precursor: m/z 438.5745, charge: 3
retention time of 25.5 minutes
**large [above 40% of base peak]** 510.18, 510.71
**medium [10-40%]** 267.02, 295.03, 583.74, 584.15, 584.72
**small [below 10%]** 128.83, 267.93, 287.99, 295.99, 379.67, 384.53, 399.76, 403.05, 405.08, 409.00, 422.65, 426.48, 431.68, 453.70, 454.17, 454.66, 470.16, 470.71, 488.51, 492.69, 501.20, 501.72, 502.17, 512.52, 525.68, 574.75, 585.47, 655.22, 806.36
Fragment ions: {"a2": 267.02, "b2": 295.03, "y7^2+": 403.05, "y8^2+": 453.70, "y9-H2O^2+": 501.20, "y9^2+": 510.18, "y10^2+": 583.74}
Proposed sequence: FFITSDKTNLK
Confidence: 0.99
Calculated monoisotopic mass: 1312.7027 Da; Mass error: -0.8 ppm; Backbone bonds with an ion: 4 of 10; Protein: PRIT domain-containing protein (A0AAU7BBB6); Observed mass: 1312.702 Da

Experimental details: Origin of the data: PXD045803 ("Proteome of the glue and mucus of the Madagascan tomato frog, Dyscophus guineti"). The sample analysed here came from Dyscophus guineti. Sample details: time: adult. The protease used was trypsin. The peptides were measured on Q Exactive. Low-resolution MS/MS; allow 0.5 m/z on fragment masses.